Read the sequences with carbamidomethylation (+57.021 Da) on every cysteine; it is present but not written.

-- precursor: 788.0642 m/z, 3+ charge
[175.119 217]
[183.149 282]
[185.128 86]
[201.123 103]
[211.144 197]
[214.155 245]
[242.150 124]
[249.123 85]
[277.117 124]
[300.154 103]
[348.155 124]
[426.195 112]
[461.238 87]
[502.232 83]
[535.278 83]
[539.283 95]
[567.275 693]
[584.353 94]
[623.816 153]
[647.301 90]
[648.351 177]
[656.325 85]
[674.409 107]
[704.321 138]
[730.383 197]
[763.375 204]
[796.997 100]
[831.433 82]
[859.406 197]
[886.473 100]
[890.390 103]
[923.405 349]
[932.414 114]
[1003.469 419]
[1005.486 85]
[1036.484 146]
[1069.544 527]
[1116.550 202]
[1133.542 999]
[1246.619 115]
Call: FEAIDQIDAILPLCDGVM(+15.99)VAR, probability 0.99
Formula: C103H168N26O33S2; Precursor error: -0.0 ppm; Explained intensity: 81%; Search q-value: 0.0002; Stretches of unproven order: F1-E2, D5-Q6, I7-A9, G16-A20
Peak assignments: 1133.542: y10; 567.275: y10++; 1069.544: y10-CH4SO; 1003.469: b9; 923.405: y8; 183.149: int(LP-CO); 214.155: int(QI-CO); 175.119: y1; 763.375: y7; 1116.550: b10; 859.406: y8-CH4SO; 211.144: int(LP); 648.351: y6; 623.816: y11++; 1036.484: y9; 704.321: b6; 277.117: b2; 242.150: int(QI); 348.155: b3; 1246.619: y11; 300.154: int(AID); 584.353: y6-CH4SO; 461.238: b4; 185.128: int(AI); 249.123: a2; 535.278: y10-CH4SO++

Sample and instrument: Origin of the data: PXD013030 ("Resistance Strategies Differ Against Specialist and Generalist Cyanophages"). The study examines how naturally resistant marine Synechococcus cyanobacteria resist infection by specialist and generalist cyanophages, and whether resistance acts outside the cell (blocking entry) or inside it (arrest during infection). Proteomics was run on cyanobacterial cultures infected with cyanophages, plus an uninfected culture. Recorded for this sample: organism: Synechococcus; treatment: uninfected. Protease: trypsin. MS instrument: Q Exactive | fragmentation: HCD.